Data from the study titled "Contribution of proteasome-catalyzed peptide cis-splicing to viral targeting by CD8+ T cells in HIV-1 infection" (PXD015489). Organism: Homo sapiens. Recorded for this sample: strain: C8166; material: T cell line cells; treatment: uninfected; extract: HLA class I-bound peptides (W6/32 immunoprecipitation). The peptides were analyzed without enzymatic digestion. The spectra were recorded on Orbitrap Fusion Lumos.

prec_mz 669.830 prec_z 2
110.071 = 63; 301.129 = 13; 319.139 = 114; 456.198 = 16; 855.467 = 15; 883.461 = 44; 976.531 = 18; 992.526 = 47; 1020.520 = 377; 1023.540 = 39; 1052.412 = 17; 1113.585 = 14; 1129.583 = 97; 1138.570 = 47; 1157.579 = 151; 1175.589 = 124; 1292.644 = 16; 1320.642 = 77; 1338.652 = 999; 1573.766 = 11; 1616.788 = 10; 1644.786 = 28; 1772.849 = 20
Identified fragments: 110.071 -> Imm-H | 301.129 -> y_2-H2O | 319.139 -> y_2 | 456.198 -> y_3 | 855.467 -> a_8 | 883.461 -> b_8 | 992.526 -> a_9 | 1020.520 -> b_9 | 1023.540 -> y_8 | 1129.583 -> a_10 | 1138.570 -> y_9 | 1157.579 -> b_10 | 1338.652 -> p
Likeliest peptide: AEDAIRNLHHY
Confidence in the match: 0.99
Modifications: none
Formula: C58H87N19O18
Monoisotopic mass: 1337.6476 Da
Matched intensity: 86%
Bond coverage: 5 of 10
Neutral mass: 1337.645 Da